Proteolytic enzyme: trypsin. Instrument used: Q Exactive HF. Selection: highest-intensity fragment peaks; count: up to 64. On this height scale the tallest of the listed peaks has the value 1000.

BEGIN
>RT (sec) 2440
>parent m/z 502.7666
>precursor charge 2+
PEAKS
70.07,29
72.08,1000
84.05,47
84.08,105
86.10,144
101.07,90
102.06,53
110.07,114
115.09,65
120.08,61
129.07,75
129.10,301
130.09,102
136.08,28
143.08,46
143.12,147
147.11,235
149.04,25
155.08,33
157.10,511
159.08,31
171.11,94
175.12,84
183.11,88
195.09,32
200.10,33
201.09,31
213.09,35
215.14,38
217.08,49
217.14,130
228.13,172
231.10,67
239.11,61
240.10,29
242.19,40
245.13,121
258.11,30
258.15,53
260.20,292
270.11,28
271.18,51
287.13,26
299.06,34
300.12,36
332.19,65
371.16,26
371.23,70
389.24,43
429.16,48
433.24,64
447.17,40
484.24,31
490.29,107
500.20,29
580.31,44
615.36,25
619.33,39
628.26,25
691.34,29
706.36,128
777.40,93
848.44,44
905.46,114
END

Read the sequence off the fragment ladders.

Precursor record: m/z 502.7666 | charge 2+ | neutral mass 1003.519 Da.

Reading the y ions from the C-terminus, with water plus a proton (19.018) as the start:
y1 147.11: +128.09 = K
y2 260.20: +113.09 = L/I
y3 389.24: +129.04 = E
y4 490.29: +101.05 = T
y5 619.33: +129.04 = E
y6 706.36: +87.03 = S
y7 777.40: +71.04 = A
y8 848.44: +71.04 = A
y9 905.46: +57.02 = G
Beyond the last y ion, up to the whole peptide (MH+): 99.07 = V

b series, reading in from the N-terminus, initial value a proton (1.007):
b(n) 157.10: +156.09 = a gap that fits R, or G + V (order open)
b(n) 228.13: +71.03 = A

VGAASETELK is the matched peptide, and its calculated mass is 1003.519 Da. The steps do not tell L from I, so the letters chosen there are not shown by the ladders.

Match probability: 99%
Ion assignments: 72.08: imm V; 84.05: imm E-H2O; 84.08: imm K-NH3; 86.10: imm L/I; 101.07: internal-GA-CO; 102.06: imm E; 115.09: internal-AA-CO; 129.07: internal-GA; 129.10: a2; 130.09: y1-NH3; 143.08: internal-AA; 147.11: y1; 157.10: b2; 159.08: internal-AS; 200.10: internal-GAA; 213.09: internal-ET-H2O; 217.08: internal-SE; 228.13: b3; 231.10: internal-ET; 242.19: y2-H2O; 260.20: y2; 287.13: internal-GAAS; 371.23: y3-H2O; 389.24: y3; 447.17: internal-SETE; 490.29: y4; 619.33: y5; 706.36: y6; 777.40: y7; 848.44: y8; 905.46: y9